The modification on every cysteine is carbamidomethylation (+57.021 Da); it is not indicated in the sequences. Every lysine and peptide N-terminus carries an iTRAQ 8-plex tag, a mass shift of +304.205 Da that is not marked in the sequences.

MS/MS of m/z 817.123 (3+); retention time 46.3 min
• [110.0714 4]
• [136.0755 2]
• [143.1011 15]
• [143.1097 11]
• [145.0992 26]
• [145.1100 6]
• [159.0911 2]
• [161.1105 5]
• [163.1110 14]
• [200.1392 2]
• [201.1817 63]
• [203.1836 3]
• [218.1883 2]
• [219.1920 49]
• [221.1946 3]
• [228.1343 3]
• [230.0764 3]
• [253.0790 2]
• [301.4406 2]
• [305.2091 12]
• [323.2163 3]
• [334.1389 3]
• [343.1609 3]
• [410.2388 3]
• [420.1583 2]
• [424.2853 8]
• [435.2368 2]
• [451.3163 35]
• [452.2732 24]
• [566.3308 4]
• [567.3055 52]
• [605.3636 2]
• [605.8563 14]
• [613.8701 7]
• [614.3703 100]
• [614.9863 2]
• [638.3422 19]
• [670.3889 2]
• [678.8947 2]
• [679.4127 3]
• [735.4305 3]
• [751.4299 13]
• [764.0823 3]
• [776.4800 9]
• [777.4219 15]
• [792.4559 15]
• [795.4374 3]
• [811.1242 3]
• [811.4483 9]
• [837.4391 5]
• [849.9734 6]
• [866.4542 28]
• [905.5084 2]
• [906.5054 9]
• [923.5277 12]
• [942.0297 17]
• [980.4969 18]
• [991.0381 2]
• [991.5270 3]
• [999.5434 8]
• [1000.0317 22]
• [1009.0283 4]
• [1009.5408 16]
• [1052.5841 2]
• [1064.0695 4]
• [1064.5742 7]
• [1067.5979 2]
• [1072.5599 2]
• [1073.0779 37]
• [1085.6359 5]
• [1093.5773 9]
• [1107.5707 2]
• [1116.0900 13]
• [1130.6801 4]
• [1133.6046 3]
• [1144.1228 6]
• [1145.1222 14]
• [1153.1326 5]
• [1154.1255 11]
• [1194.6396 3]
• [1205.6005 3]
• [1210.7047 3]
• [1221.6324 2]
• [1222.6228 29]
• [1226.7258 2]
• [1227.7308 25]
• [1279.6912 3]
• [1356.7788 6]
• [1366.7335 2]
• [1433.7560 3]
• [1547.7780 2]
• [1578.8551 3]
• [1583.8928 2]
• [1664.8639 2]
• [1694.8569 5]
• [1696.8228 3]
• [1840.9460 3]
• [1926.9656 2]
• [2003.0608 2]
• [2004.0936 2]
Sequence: FDALDNIEPPTRPLDK
Match confidence: 99%
Modifications: only the fixed ones
Chemical formula: C96[13C]14H177N27[15N]2O33
Theoretical neutral mass: 2448.3474 Da
Backbone bonds with an ion: 11 of 15
Source protein: Elongation factor 1-alpha (EF1a, G3EQI7)
Neutral mass: 2448.347 Da
Residues the ladder does not order: P10-R12, P13-D15
Fragment assignments:
ion	m/z
internal NI-CO	200.1392
internal NI	228.1343
internal DN	230.0764
tag ion	305.2091
internal LDN	343.1609
a1	424.2853
y1	451.3163
b1	452.2732
b2	567.3055
y8-H2O^2	605.3636
y8-NH3^2	605.8563
y8^2	614.3703
b3	638.3422
y9^2	678.8947
y10^2	735.4305
b4	751.4299
y4	776.4800
y11^2	792.4559
precursor-H2O^3	811.1242
precursor-NH3^3	811.4483
b12^2	837.4391
y12^2	849.9734
b5	866.4542
y13^2	906.5054
y14^2	942.0297
b6	980.4969
y15^2	999.5434
b15^2	1000.0317
b7	1093.5773
y7	1130.6801
b8-NH3	1205.6005
y8-NH3	1210.7047
b8	1222.6228
y8	1227.7308
y9	1356.7788
y11	1583.8928

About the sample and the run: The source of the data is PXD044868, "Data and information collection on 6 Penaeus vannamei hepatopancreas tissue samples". This sample is of Penaeus vannamei origin. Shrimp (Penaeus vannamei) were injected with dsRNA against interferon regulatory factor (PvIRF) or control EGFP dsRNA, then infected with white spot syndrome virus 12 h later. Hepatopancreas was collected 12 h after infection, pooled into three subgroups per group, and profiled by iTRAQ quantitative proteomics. Sample conditions: material: hepatopancreas; treatment: white spot syndrome virus infection; time: 12 h post infection. The proteins had been digested by trypsin. The peptides were measured on Q Exactive HF.